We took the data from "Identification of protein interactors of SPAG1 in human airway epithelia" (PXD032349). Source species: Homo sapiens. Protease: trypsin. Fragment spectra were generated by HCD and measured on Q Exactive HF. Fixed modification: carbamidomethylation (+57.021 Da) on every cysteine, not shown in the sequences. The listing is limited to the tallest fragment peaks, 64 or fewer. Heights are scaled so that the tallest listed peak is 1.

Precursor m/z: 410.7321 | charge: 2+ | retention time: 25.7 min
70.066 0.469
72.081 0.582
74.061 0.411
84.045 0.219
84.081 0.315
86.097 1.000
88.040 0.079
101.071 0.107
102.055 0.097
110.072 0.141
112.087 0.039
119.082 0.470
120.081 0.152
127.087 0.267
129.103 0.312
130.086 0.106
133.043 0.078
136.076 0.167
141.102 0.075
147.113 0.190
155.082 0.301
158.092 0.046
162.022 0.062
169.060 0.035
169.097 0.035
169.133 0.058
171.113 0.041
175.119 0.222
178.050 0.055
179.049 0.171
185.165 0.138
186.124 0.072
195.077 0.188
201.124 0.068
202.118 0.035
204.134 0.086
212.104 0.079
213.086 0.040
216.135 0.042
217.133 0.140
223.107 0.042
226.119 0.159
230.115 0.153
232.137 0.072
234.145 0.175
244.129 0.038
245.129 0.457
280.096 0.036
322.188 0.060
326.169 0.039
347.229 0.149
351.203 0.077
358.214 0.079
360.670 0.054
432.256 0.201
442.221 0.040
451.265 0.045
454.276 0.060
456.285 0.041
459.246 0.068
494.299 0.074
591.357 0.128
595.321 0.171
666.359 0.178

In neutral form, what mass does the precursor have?
Taking the proton mass 1.00728 off the m/z and then multiplying by 2 gives 819.450 Da.

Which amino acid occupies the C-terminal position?
Lysine (K)

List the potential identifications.
TQPFISK
How sure: 99%

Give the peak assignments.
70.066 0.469 P immonium
72.081 0.582 ?
74.061 0.411 a(1)
84.045 0.219 Q-17 immonium
84.081 0.315 K-17 immonium
86.097 1.000 L/I immonium
88.040 0.079 ?
101.071 0.107 Q immonium
102.055 0.097 ?
110.072 0.141 ?
112.087 0.039 ?
119.082 0.470 ?
120.081 0.152 F immonium
127.087 0.267 ?
129.103 0.312 y(1)-18
130.086 0.106 y(1)-17
133.043 0.078 ?
136.076 0.167 ?
141.102 0.075 ?
147.113 0.190 y(1)
155.082 0.301 ?
158.092 0.046 ?
162.022 0.062 ?
169.060 0.035 ?
169.097 0.035 ?
169.133 0.058 ?
171.113 0.041 ?
175.119 0.222 ?
178.050 0.055 ?
179.049 0.171 ?
185.165 0.138 ?
186.124 0.072 ?
195.077 0.188 ?
201.124 0.068 ?
202.118 0.035 a(2)
204.134 0.086 ?
212.104 0.079 b(2)-18
213.086 0.040 b(2)-17
216.135 0.042 y(2)-18
217.133 0.140 ?
223.107 0.042 ?
226.119 0.159 ?
230.115 0.153 b(2)
232.137 0.072 ?
234.145 0.175 y(2)
244.129 0.038 ?
245.129 0.457 ?
280.096 0.036 ?
322.188 0.060 ?
326.169 0.039 ?
347.229 0.149 y(3)
351.203 0.077 y(6)-18^2+
358.214 0.079 int. PFI
360.670 0.054 ?
432.256 0.201 ?
442.221 0.040 ?
451.265 0.045 ?
454.276 0.060 ?
456.285 0.041 ?
459.246 0.068 ?
494.299 0.074 y(4)
591.357 0.128 y(5)
595.321 0.171 ?
666.359 0.178 ?
Further peaks fit a co-eluting peptide: GPAYGLSR (2+), giving 155.082 is b(2), 175.119 is y(1), 226.119 is b(3), 432.256 is y(4), 595.321 is y(5), 666.359 is y(6)